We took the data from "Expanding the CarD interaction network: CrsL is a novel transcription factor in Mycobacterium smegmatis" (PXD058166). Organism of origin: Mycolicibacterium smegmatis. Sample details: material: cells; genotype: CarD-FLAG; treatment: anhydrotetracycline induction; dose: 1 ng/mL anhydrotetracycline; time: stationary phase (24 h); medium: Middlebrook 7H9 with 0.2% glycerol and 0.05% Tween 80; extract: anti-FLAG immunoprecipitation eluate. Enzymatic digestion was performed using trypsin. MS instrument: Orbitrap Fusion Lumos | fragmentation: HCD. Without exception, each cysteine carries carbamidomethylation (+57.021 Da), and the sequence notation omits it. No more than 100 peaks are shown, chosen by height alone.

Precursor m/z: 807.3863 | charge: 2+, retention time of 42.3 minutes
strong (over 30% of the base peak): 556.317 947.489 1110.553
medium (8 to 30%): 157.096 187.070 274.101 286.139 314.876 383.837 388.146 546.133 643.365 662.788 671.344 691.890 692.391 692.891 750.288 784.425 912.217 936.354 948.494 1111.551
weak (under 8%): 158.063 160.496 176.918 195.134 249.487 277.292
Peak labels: 157.096 b2, 187.070 internal GE, 274.101 internal GES, 286.139 b3, 556.317 y5, 671.344 y6, 784.425 y7, 947.489 y8, 948.494 y8 M+1, 1110.553 y9, 1111.551 y9 M+1
Ranked matches:
  VGESMYYIDPQGVR | 99%
Modified residues: none | Calculated monoisotopic mass: 1612.7555 Da | Cleavages seen: 7 of 13 | Species: Mycolicibacterium smegmatis | Neutral mass: 1612.758 Da | Order not shown by the fragments: V1-G2, S4-M5, P10-R14